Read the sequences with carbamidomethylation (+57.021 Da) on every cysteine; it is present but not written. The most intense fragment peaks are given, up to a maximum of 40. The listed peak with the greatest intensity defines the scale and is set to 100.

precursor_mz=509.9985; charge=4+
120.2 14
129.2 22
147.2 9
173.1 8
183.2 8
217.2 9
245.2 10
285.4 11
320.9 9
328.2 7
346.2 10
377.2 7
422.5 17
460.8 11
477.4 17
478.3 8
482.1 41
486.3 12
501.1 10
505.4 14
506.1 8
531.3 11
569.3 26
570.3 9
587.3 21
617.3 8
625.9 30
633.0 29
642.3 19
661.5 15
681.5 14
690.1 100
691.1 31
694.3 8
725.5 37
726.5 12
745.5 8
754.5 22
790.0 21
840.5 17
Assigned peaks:
m/z 690.1: y13^2
m/z 725.5: y14^2
m/z 587.3: b5
m/z 120.2: imm. F
m/z 486.3: b4
m/z 460.8: y13^3
m/z 147.2: y1
m/z 694.3: y6
m/z 617.3: y11-18^2
m/z 377.2: y3
Possible peptides: {"KLPFTAGAN[Deamidated]GEQKDSDTEK": 0.65, "KLPFTAGANGEQ[Deamidated]KDSDTEK": 0.20}
The fragments leave the site open.

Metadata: Protease: trypsin. Fragmentation was done with HCD. Fragment m/z values are accurate only to about 0.5.